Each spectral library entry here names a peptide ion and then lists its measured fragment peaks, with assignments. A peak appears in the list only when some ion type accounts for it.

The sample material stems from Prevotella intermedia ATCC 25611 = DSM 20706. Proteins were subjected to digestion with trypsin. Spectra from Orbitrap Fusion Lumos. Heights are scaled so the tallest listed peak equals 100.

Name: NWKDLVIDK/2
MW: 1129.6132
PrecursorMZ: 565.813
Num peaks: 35
84.081 34 K-NH3 immonium
86.096 36 L/I immonium
87.055 4 a1
88.039 5 D immonium
101.107 6 K immonium
129.102 95 y1-H2O
130.086 33 y1-NH3
147.113 65 y1
159.092 41 W immonium
201.123 7 internal DL-CO
213.160 6 internal LV
229.118 16 internal DL
244.129 21 y2-H2O
245.113 6 y2-NH3
262.140 64 y2
273.135 100 a2
283.119 6 b2-H2O
284.103 14 b2-NH3
301.130 16 b2
328.187 19 internal DLV
357.213 12 y3-H2O
375.223 36 y3
456.282 15 y4-H2O
474.292 11 y4
508.792 12 y8^2
527.225 6 b4-NH3
544.250 10 b4
557.300 11 prec-NH3^2
569.365 12 y5-H2O
587.375 14 y5
657.335 12 b5
684.390 12 y6-H2O
702.402 45 y6
756.403 12 b6
830.496 54 y7
Match probability: 99%

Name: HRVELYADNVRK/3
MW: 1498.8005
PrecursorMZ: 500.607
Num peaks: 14
110.071 15 H immonium
129.102 19 y1-H2O
130.086 9 y1-NH3
136.075 100 Y immonium
147.113 13 y1
261.643 29 b4^2
318.185 15 b5^2
399.718 9 b6^2
516.326 14 y4
522.279 16 b4
631.353 20 y5
635.363 41 b5
702.389 27 y6
865.455 11 y7
Match probability: 99%

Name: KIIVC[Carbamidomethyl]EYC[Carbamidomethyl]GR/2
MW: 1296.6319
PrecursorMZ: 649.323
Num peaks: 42
101.107 7 a1
133.043 3 C(cam) immonium
136.076 60 Y immonium
158.092 1 y1-NH3
175.119 3 y1
185.165 4 internal IV-CO
199.180 3 internal II-CO
213.160 2 internal IV
214.191 6 a2
224.176 5 b2-H2O
225.160 5 b2-NH3
227.175 2 internal II
232.140 4 y2
242.186 9 b2
260.107 2 internal VC[Carbamidomethyl]
265.118 3 internal EY-CO
290.080 1 internal C[Carbamidomethyl]E
293.113 6 internal EY
327.276 6 a3
337.260 7 b3-H2O
338.244 2 b3-NH3
355.271 11 b3
373.191 2 internal IVC[Carbamidomethyl]
375.145 2 y3-NH3
389.149 2 internal VC[Carbamidomethyl]E
392.172 4 y3
422.657 2 y6^2
426.344 5 a4
453.145 2 internal C[Carbamidomethyl]EY
454.339 4 b4
472.195 2 y7^2
538.207 1 y4-NH3
555.235 12 y4
640.814 3 prec-NH3^2
684.277 12 y5
827.282 4 y6-NH3
844.307 59 y6
926.351 1 y7-NH3
943.375 70 y7
1039.430 1 y8-NH3
1056.459 100 y8
1169.543 27 y9
Match probability: 99%

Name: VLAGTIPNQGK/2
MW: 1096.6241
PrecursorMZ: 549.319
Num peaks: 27
84.081 21 K-NH3 immonium
86.097 74 L/I immonium
101.071 5 Q immonium
129.103 92 y1-H2O
130.087 10 y1-NH3
147.114 18 y1
185.166 78 a2
204.135 5 y2
213.161 44 b2
215.140 8 internal TI
230.115 4 internal AGT
266.188 13 b3-H2O
284.199 5 b3
315.168 6 y3-NH3
325.189 10 internal IPN
332.195 4 y3
340.164 9 internal PNQ
343.200 7 internal LAGT
424.258 5 b5-H2O
446.239 7 y4
526.263 7 y5-NH3
543.293 100 y5
656.377 11 y6
814.449 25 y8
867.470 9 y9-H2O
885.486 53 y9
998.571 5 y10
Match probability: 99%

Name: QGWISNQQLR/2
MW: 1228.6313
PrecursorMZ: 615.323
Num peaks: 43
86.096 16 L/I immonium
101.071 4 a1
112.087 1 R-NH3 immonium
158.092 6 a2
159.091 45 W immonium
168.076 22 b2-H2O
169.061 4 b2-NH3
175.118 15 y1
183.112 1 internal IS-H2O
186.087 11 b2
201.123 3 internal IS
216.112 1 internal GW-CO
243.109 2 internal NQ
244.108 3 internal GW
257.125 1 internal QQ
271.176 2 y2-NH3
288.203 4 y2
344.171 2 a3
354.156 9 b3-H2O
355.140 16 b3-NH3
372.166 19 b3
399.235 2 y3-NH3
416.261 5 y3
458.201 2 internal SNQQ
467.240 4 b4-H2O
468.218 1 b4-NH3
485.251 1 b4
527.291 1 y4-NH3
544.320 9 y4
555.255 1 b5-NH3
606.317 30 prec-H2O^2
641.335 3 y5-NH3
658.362 19 y5
727.383 2 y6-H2O
728.369 8 y6-NH3
745.394 100 y6
840.462 2 y7-H2O
841.456 3 y7-NH3
858.477 47 y7
924.428 1 b8-H2O
1027.521 2 y8-NH3
1044.549 25 y8
1101.576 9 y9
Match probability: 99%